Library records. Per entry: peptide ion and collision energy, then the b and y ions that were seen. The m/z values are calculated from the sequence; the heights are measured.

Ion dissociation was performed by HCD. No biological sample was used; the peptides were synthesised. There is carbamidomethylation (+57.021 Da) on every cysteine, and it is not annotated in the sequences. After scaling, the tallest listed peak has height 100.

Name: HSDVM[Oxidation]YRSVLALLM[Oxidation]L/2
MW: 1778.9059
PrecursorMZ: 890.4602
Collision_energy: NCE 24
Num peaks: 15
225.098 9 b2
279.137 45 y2
392.221 40 y3
505.305 11 y4
576.343 10 y5
638.311 20 b11²⁺
694.853 66 b12²⁺
751.395 74 b13²⁺
824.913 100 b14²⁺
1091.494 10 b9
1204.578 15 b10
1275.615 25 b11
1388.699 31 b12
1501.783 21 b13
1555.822 10 y13

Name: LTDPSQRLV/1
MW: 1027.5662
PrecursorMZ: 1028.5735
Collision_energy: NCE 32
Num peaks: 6
387.271 1 y3
642.309 1 b6
699.415 100 y6
798.410 2 b7
814.442 1 y7
911.495 1 b8

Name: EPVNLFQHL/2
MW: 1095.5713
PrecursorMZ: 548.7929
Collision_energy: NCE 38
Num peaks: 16
132.102 1 y1
227.103 3 b2
269.161 100 y2
272.648 1 y4²⁺
326.171 1 b3
329.190 1 y5²⁺
397.219 11 y3
440.214 1 b4
484.272 1 y8²⁺
544.288 22 y4
553.298 1 b5
657.372 9 y5
700.366 1 b6
771.415 12 y6
870.483 5 y7
967.536 1 y8

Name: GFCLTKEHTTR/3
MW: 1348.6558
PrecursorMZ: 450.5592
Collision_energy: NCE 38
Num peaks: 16
175.119 34 y1
205.097 15 b2
257.640 13 y4²⁺
276.167 19 y2
322.162 4 y5²⁺
365.128 7 b3
377.214 48 y3
386.209 31 y6²⁺
436.733 40 y7²⁺
493.275 16 y8²⁺
514.273 98 y4
573.290 24 y9²⁺
643.316 100 y5
771.411 48 y6
872.458 72 y7
985.543 5 y8

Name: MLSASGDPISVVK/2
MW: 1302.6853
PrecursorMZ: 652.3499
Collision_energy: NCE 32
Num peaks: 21
147.113 9 y1
245.132 53 b2
246.181 11 y2
321.713 2 y6²⁺
332.164 22 b3
345.250 5 y3
379.226 7 y7²⁺
403.201 3 b4
432.282 22 y4
451.253 1 y9²⁺
486.772 1 y10²⁺
490.233 1 b5
545.366 2 y5
642.419 86 y6
662.281 2 b7
757.445 9 y7
814.467 29 y8
901.499 54 y9
972.536 28 y10
1059.568 100 y11
1172.652 7 y12

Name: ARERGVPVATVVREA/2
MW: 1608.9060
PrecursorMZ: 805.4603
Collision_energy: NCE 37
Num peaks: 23
228.146 28 b2
357.188 40 b3
375.199 21 y3
468.772 15 b9²⁺
471.274 32 y9²⁺
474.267 19 y4
513.289 20 b4
519.296 35 b10²⁺
568.830 45 b11²⁺
570.311 13 b5
618.365 19 b12²⁺
627.370 46 y12²⁺
674.383 23 y6
691.891 16 y13²⁺
696.415 53 b13²⁺
760.936 73 b14²⁺
766.432 17 b7
769.942 100 y14²⁺
941.541 97 y9
1040.610 21 y10
1097.631 71 y11
1253.732 17 y12
1382.775 15 y13

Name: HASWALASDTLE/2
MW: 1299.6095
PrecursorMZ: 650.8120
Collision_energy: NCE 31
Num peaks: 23
148.060 70 y1
209.103 23 b2
261.145 84 y2
296.135 8 b3
333.672 17 b6²⁺
362.192 10 y3
369.190 63 b7²⁺
412.706 21 b8²⁺
470.220 14 b9²⁺
477.219 2 y4
482.215 12 b4
520.743 48 b10²⁺
553.252 56 b5
564.251 3 y5
635.288 5 y6
666.336 100 b6
737.373 92 b7
748.372 2 y7
824.405 21 b8
939.432 42 b9
1005.489 1 y9
1040.480 59 b10
1153.564 8 b11

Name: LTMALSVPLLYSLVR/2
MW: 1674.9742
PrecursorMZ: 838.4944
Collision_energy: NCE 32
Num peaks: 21
175.119 8 y1
215.139 7 b2
274.187 1 y2
346.180 5 b3
387.271 1 y3
417.217 13 b4
474.303 3 y4
480.797 1 y8²⁺
530.301 2 b5
617.333 1 b6
637.367 4 y5
716.401 1 b7
750.451 3 y6
863.535 2 y7
960.588 100 y8
1059.656 15 y9
1146.688 40 y10
1259.772 15 y11
1330.809 8 y12
1461.850 3 y13
1562.897 1 y14

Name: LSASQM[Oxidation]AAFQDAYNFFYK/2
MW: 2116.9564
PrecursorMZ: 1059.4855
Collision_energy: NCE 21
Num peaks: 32
147.113 12 y1
201.123 2 b2
310.176 36 y2
359.193 5 b4
457.245 49 y3
487.251 11 b5
604.313 20 y4
634.286 21 b6
705.324 22 b7
718.356 32 y5
776.361 27 b8
816.364 3 y13²⁺
880.393 15 y14²⁺
881.419 26 y6
923.429 22 b9
923.909 25 y15²⁺
952.456 22 y7
959.427 26 y16²⁺
1002.943 6 y17²⁺
1051.488 100 b10
1067.483 39 y8
1166.515 12 b11
1195.542 47 y9
1237.552 10 b12
1342.610 60 y10
1400.615 10 b13
1413.647 43 y11
1484.684 35 y12
1514.658 6 b14
1631.720 15 y13
1661.726 10 b15
1808.795 8 b16

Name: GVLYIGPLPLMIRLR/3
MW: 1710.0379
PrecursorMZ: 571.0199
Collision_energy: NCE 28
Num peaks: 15
157.097 6 b2
175.119 1 y1
270.181 20 b3
288.203 1 y2
433.245 8 b4
449.786 3 y7²⁺
506.328 1 y8²⁺
546.329 3 b5
554.855 23 y9²⁺
583.366 100 y10²⁺
603.350 1 b6
639.908 79 y11²⁺
721.439 59 y12²⁺
777.981 22 y13²⁺
898.565 2 y7

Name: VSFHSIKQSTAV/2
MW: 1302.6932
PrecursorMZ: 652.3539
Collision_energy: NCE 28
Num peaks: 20
118.086 7 y1
187.108 17 b2
189.123 31 y2
290.171 8 y3
377.203 12 y4
464.256 7 b8²⁺
471.235 31 b4
485.769 47 y9²⁺
507.772 7 b9²⁺
559.304 30 y10²⁺
593.814 47 b11²⁺
602.820 46 y11²⁺
633.357 27 y6
671.351 26 b6
746.441 15 y7
799.446 9 b7
833.473 47 y8
927.505 100 b8
970.532 20 y9
1014.537 14 b9